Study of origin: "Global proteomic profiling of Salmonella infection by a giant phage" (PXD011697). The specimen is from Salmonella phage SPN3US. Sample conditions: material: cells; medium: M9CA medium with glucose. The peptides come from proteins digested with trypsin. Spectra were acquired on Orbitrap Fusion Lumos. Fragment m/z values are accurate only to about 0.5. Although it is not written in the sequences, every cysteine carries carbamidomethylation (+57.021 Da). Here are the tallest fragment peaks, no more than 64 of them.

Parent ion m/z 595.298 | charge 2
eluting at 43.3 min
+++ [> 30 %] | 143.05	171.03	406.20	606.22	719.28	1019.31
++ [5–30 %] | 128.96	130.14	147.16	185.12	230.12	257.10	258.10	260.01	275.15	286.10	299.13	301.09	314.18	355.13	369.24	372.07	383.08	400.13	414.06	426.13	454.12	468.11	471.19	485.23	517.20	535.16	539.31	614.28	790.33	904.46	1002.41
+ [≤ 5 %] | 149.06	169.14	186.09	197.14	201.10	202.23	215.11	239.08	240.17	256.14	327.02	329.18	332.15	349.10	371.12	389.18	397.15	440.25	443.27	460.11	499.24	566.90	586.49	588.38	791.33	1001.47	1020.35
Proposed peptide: AVDNAIAEMQK, very strong
Formula: C49H84N14O18S; Matched intensity: 71%; Backbone bonds with an ion: 9 of 10; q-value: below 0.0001; Order not shown by the fragments: A1-V2
Marked peaks: 143.05 a2, 606.22 y5, 719.28 y6, 1019.31 y9, 171.03 b2, 406.20 y3, 790.33 y7, 904.46 y8, 535.16 y4, 471.19 b5, 286.10 b3, 258.10 a3 or y2-NH3, 275.15 y2, 257.10 y2-H2O, 383.08 b4-NH3, 454.12 b5-NH3, 1002.41 y9-NH3, 372.07 a4, 147.16 y1, 517.20 y4-H2O, 400.13 b4, 128.96 y1-H2O, 1020.35 y9 13C, 389.18 y3-NH3, 1001.47 y9-H2O, 791.33 y7 13C